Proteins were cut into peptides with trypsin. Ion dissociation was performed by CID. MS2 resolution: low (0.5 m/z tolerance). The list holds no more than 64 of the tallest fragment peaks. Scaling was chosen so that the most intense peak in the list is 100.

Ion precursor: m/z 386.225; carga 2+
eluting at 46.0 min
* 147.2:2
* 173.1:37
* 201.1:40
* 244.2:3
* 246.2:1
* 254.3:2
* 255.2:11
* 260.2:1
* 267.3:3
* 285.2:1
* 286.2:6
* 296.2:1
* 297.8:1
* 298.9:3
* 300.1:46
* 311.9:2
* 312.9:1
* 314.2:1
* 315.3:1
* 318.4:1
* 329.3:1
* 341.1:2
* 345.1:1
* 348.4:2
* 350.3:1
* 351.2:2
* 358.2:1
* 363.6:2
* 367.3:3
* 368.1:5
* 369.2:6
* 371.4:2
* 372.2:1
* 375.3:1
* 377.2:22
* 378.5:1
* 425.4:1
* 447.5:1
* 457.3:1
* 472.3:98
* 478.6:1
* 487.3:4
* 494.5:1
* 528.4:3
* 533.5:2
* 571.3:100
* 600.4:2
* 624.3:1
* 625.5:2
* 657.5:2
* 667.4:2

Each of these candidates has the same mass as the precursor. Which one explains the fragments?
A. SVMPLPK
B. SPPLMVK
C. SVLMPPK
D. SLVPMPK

Answer: D (SLVPMPK). A count of matched b and y ions gives 5 for A, 4 for B, 7 for C and 10 for D.

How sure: confident, 98%
Identified fragments: y2 (244.2), y4 (472.3), y5 (571.3), y5 2+ (286.2), b2 (201.1), b3 (300.1), b5 (528.4), a2 (173.1), a4 (369.2), p-H2O 2+ (377.2)